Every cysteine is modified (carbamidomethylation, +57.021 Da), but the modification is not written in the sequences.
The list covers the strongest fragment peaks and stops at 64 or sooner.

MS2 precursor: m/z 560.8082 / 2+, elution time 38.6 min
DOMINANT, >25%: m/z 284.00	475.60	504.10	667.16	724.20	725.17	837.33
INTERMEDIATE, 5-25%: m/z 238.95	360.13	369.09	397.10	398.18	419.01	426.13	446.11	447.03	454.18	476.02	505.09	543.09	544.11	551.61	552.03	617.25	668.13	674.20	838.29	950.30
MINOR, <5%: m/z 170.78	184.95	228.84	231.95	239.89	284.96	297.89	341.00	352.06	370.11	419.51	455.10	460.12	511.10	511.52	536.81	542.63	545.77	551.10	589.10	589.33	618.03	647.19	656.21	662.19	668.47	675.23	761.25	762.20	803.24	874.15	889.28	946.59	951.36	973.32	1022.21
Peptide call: VAIIGYGSQGR
Assignment confidence: almost certain, 99%
Alternatives: none
Modifications: none
Formula: C49H81N15O15
Error: -1.6 ppm
Intensity explained: 76%
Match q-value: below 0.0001
Fragment ions: 231.95 (y2); 284.00 (b3); 360.13 (y3); 369.09 (a4); 397.10 (b4); 398.18 (b4 isotope); 419.01 (y8++); 426.13 (a5); 454.18 (b5); 455.10 (b5 isotope); 475.60 (y9++); 504.10 (y5); 505.09 (y5 isotope); 511.10 (y10++); 551.61 (p-H2O++); 617.25 (b6); 656.21 (b7-H2O); 667.16 (y6); 668.13 (y6 isotope); 674.20 (b7); 675.23 (b7 isotope); 724.20 (y7); 725.17 (y7 isotope); 761.25 (b8); 762.20 (b8 isotope); 837.33 (y8); 838.29 (y8 isotope); 889.28 (b9); 950.30 (y9); 951.36 (y9 isotope)

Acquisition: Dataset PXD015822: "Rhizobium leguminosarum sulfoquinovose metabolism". The sample was obtained from Rhizobium cf. leguminosarum. Experimental condition: material: whole cell lysate; treatment: sulfoquinovose. Protease for the digest: trypsin. Mass spectrometer LTQ Orbitrap Elite, fragmentation CID. Low-resolution MS/MS; allow 0.5 m/z on fragment masses.